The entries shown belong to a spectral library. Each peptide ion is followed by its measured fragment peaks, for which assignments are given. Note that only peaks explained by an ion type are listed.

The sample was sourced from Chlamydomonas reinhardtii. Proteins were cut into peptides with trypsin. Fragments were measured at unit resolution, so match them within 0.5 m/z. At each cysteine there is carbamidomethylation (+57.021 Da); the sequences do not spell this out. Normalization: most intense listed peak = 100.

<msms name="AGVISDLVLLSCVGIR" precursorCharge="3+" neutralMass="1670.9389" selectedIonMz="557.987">
<masses>228.2 288.3 341.3 345.3 402.9 435.0 444.4 459.5 491.6 509.1 535.1 604.4 656.4 657.6 664.6 666.4 691.4 692.6 714.2 723.2 749.7 755.5 756.5 804.5 805.5 868.6 869.5 917.6 981.7 982.7</masses>
<heights>13 31 16 62 28 26 36 43 70 15 50 45 13 27 23 15 100 54 26 32 17 51 25 29 15 59 30 10 27 18</heights>
<annotation>"b3" "y2" "b4" "y3" "y7++" "b9++" "y4" "y8++" "b10++" "y9++" "b11++" "y5" "b7" "y12-H2O++" "b13++" "y12++" "y6" "y6 iso1" "y13-H2O++" "y13++" "b15++" "b8" "b8 iso1" "y7" "y7 iso1" "b9" "b9 iso1" "y8" "b10" "b10 iso1"</annotation>
</msms>
Estimated confidence: 99%